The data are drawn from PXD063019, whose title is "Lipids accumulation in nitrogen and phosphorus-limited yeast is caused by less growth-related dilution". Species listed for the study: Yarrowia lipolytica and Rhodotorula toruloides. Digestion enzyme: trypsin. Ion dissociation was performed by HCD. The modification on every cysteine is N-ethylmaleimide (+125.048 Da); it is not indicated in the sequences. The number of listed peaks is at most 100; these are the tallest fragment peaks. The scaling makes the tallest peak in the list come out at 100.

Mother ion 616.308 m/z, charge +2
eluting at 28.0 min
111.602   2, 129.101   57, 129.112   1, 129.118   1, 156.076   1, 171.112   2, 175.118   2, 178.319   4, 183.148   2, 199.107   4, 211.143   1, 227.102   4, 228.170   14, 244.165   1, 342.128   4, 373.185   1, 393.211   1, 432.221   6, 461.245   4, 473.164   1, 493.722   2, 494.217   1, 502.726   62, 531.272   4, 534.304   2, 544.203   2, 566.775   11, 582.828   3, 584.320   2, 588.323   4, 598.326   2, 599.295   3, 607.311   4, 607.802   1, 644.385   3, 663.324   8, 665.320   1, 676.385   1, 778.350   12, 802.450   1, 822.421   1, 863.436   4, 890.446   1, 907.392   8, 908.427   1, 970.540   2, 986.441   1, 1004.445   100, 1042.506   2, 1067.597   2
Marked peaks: 175.118 -> y1 +R, 461.245 -> y4 +GTQ, 663.324 -> y6 +MA, 778.350 -> y7 +D, 907.392 -> y8 +E, 1004.445 -> y9 +P, 502.726 -> y9(2+), 566.775 -> y10(2+) +K, 228.170 -> b2 +VK, 986.441 -> y9-H2O, 493.722 -> y9-H2O(2+), 494.217 -> y9-NH3(2+), 211.143 -> b2-NH3, 199.107 -> internal-PE-CO, 227.102 -> internal-PE, 342.128 -> internal-PED, 544.203 -> internal-PEDMA, 129.112 -> immonium R
Possible sequences:
1) VKPEDMAGTQR 99%
Mods: none; Molecular formula: C50H86N16O18S; Matched intensity: 66%; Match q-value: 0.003; Observed mass: 1230.601 Da; Stretches of unproven order: M6-A7, G8-Q10